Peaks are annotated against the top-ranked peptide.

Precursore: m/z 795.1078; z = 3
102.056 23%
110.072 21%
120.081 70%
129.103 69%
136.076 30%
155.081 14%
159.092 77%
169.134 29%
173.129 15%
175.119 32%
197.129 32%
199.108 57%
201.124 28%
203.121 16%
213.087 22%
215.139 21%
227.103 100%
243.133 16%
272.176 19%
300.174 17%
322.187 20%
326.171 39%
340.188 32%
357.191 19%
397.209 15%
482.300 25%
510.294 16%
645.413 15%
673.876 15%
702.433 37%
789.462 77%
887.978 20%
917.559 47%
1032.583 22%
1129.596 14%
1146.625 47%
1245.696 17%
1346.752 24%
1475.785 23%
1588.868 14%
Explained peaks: y1 (175.12), y2 (322.19), y5 (645.41), y6 (702.43), y7 (789.46), y8 (917.56), y9 (1032.58), y10 (1146.63), y11 (1245.70), y12 (1346.75), y12^2 (673.88), y13 (1475.79), y14 (1588.87), y15^2 (887.98), b2 (197.13), b3 (326.17), y10-17 (1129.60), a2 (169.13), internal GP (155.08), internal TV-28 (173.13), internal PE-28 (199.11), internal TV (201.12), internal EL-28 (215.14), internal PE (227.10), internal EL (243.13), internal PEL (340.19), internal GLW (357.19), internal PELG (397.21), internal PELGL (510.29), E immonium (102.06), F immonium (120.08), W immonium (159.09)
Peptide call: VPELGLWLETVNDKSGPLIFR (firm, 99%)
Elemental formula: C111H175N27O31
Calculated monoisotopic mass: 2382.2947 Da
Intensity explained: 82%
Bonds covered: 15 of 20
Protein: Transmembrane protein 87B (TMEM87B, Q96K49)

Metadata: Organism: Homo sapiens. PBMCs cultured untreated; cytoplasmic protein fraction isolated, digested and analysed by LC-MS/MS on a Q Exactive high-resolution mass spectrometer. Sample conditions: material: peripheral blood mononuclear cells; treatment: untreated control; extract: cytoplasmic proteins; method: LC-MS/MS, Q Exactive. The technique used to fragment the peptides was HCD.